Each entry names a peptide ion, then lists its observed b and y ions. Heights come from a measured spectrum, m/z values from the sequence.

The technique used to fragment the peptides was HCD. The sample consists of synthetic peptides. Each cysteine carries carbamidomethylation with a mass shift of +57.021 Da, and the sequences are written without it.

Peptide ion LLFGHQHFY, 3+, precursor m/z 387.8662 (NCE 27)
182.081 ... 27 <y1>, 227.175 ... 14 <b2>, 329.150 ... 39 <y2>
366.167 ... 36 <y5^2>, 394.677 ... 34 <y6^2>, 417.224 ... 2 <b7^2>
466.208 ... 19 <y3>, 468.212 ... 100 <y7^2>, 524.754 ... 53 <y8^2>
594.267 ... 10 <y4>, 731.326 ... 10 <y5>, 788.347 ... 47 <y6>
833.442 ... 2 <b7>, 935.416 ... 13 <y7>

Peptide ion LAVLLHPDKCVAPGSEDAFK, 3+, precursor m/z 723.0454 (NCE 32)
147.113 ... 7 <y1>, 185.128 ... 34 <b2>, 284.197 ... 29 <b3>
294.181 ... 6 <y2>, 365.218 ... 10 <y3>, 397.281 ... 16 <b4>
425.701 ... 31 <y8^2>, 461.219 ... 4 <y9^2>, 480.245 ... 8 <y4>
510.365 ... 5 <b5>, 574.318 ... 10 <b10^2>, 623.852 ... 3 <b11^2>
647.424 ... 15 <b6>, 654.816 ... 2 <y12^2>, 696.320 ... 6 <y6>
712.330 ... 1 <y13^2>, 753.341 ... 16 <y7>, 760.856 ... 13 <y14^2>
829.386 ... 10 <y15^2>, 850.394 ... 100 <y8>, 859.504 ... 2 <b8>
885.928 ... 5 <y16^2>, 901.959 ... 2 <b17^2>, 921.431 ... 30 <y9>
942.470 ... 8 <y17^2>, 987.599 ... 4 <b9>, 992.004 ... 7 <y18^2>
1020.500 ... 6 <y10>, 1027.522 ... 4 <y19^2>, 1180.530 ... 2 <y11>
1246.698 ... 1 <b11>, 1317.735 ... 8 <b12>, 1520.705 ... 2 <y14>

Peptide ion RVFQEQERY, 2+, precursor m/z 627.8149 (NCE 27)
182.081 ... 13 <y1>, 256.177 ... 10 <b2>, 330.677 ... 2 <b5^2>
338.182 ... 44 <y2>, 403.245 ... 14 <b3>, 459.227 ... 3 <b7^2>
467.225 ... 5 <y3>, 531.304 ... 23 <b4>, 537.278 ... 100 <b8^2>
595.283 ... 39 <y4>, 660.346 ... 55 <b5>, 724.326 ... 9 <y5>
788.405 ... 25 <b6>, 852.385 ... 8 <y6>, 917.448 ... 64 <b7>
999.453 ... 26 <y7>, 1098.521 ... 25 <y8>

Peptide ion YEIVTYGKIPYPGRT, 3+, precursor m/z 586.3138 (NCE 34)
215.624 ... 2 <y4^2>, 293.113 ... 66 <b2>, 333.188 ... 2 <y3>
345.682 ... 5 <y6^2>, 402.224 ... 1 <y7^2>, 406.197 ... 11 <b3>
430.241 ... 38 <y4>, 494.782 ... 1 <y9^2>, 505.266 ... 1 <b4>
576.314 ... 3 <y10^2>, 593.304 ... 7 <y5>, 606.313 ... 1 <b5>
626.838 ... 6 <y11^2>, 676.372 ... 5 <y12^2>, 690.357 ... 100 <y6>
732.914 ... 4 <y13^2>, 803.441 ... 14 <y7>, 931.536 ... 3 <y8>
988.557 ... 9 <y9>, 1067.577 ... 1 <b9>, 1151.621 ... 4 <y10>
1252.668 ... 4 <y11>

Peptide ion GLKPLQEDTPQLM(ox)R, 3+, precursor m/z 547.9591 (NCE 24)
171.113 ... 9 <b2>, 175.119 ... 4 <y1>, 299.208 ... 4 <b3>
319.205 ... 6 <b6^2>, 322.154 ... 4 <y2>, 330.679 ... 100 <y5^2>
381.202 ... 12 <y6^2>, 383.727 ... 3 <b7^2>, 435.238 ... 11 <y3>
441.240 ... 6 <b8^2>, 491.764 ... 27 <b9^2>, 509.345 ... 7 <b5>
563.297 ... 9 <y4>, 637.403 ... 11 <b6>, 660.350 ... 77 <y5>
672.335 ... 8 <y11^2>, 736.382 ... 10 <y12^2>, 761.397 ... 9 <y6>
766.446 ... 5 <b7>, 876.424 ... 7 <y7>, 881.473 ... 11 <b8>
982.520 ... 14 <b9>, 1005.467 ... 5 <y8>